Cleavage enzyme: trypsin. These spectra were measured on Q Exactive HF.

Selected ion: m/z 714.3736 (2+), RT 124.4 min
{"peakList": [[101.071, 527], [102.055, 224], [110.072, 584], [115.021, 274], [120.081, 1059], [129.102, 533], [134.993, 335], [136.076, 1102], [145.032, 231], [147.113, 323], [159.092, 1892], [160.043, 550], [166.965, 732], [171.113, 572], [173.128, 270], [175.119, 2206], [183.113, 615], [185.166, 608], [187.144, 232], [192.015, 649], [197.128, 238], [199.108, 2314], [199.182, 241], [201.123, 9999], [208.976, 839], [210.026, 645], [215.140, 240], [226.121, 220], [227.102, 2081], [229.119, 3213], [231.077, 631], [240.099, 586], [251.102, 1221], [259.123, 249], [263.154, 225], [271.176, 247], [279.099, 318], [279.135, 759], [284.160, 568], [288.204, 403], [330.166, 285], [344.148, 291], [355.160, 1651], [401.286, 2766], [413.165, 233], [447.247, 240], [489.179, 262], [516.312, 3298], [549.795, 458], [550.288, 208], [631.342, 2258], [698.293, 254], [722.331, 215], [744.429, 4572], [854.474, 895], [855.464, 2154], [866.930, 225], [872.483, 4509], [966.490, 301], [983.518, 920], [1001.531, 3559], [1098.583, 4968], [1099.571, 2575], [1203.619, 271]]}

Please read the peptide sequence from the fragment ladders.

A neutral mass of 1426.733 Da follows from the precursor at m/z 714.3736 with charge 2+.

y series, C-terminal end first, starting from the mass of water plus a proton (19.018):
y1 175.119: +156.101 = R
y2 288.204: +113.085 = L/I
y3 401.286: +113.082 = L/I
y4 516.312: +115.026 = D
y5 631.342: +115.030 = D
y6 744.429: +113.087 = L/I
y7 872.483: +128.054 = Q
y8 1001.531: +129.048 = E
y9 1098.583: +97.052 = P
Whole peptide (MH+) minus the last y ion: 329.16 = a gap, left open

b ladder as read from the N-terminus, with a proton (1.007) as the base:
b2 229.119: +228.112 = a gap that fits D + L/I, or E + V, or M + P (order open)
b3 330.166: +101.047 = T

Partial sequence: (228.112 Da)TPEQLDDLLR. Mass does not tell L from I, so L stands for either.

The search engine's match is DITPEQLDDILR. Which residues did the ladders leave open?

The gap of 228.112 is DI, calculated 228.111.
Calculated mass 1426.730 Da; observed 1426.733 Da.

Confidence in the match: near certain
Fragment matches: 101.071 is Q immonium, 102.055 is E immonium, 171.113 is TP-CO internal, 175.119 is y1, 187.144 is IT-CO internal, 197.128 is IT-H2O internal, 199.108 is TP internal, 201.123 is a2, 215.140 is IT internal, 227.102 is PE internal, 229.119 is b2, 271.176 is y2-NH3, 288.204 is y2, 330.166 is b3, 344.148 is LDD internal, 355.160 is PEQ internal, 401.286 is y3, 516.312 is y4, 549.795 is y9 2+, 631.342 is y5, 744.429 is y6, 854.474 is y7-H2O, 855.464 is y7-NH3, 872.483 is y7, 983.518 is y8-H2O, 1001.531 is y8, 1098.583 is y9